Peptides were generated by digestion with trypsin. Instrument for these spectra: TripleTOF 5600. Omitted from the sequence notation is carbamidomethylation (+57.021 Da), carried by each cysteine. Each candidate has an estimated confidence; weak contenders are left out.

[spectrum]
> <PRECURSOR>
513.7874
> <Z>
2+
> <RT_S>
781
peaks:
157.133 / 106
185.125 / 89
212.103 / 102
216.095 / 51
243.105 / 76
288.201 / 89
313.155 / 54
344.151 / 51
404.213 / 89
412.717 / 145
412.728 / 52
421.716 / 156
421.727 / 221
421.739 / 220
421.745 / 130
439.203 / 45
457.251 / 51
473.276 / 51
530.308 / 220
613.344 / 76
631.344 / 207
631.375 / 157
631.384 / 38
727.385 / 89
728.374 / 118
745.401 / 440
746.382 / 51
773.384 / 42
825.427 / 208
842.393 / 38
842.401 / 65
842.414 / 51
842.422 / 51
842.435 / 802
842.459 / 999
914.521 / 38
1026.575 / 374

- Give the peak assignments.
  y2 +IR = 288.201 | y4 +NA = 473.276 | y5 +G = 530.308 | y6 +T = 631.344 | y7 +N = 745.401 | y8 +P = 842.459 | y8++ = 421.727 | y9++ +A = 457.251 | y6-H2O = 613.344 | y7-H2O = 727.385 | y7-NH3 = 728.374 | y8-NH3 = 825.427 | y8-H2O++ = 412.717 | a2 = 157.133 | precursor = 1026.575 | int. PN = 212.103

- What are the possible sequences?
    IAPNTGNAIR - 99%

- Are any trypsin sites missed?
  Count: 0.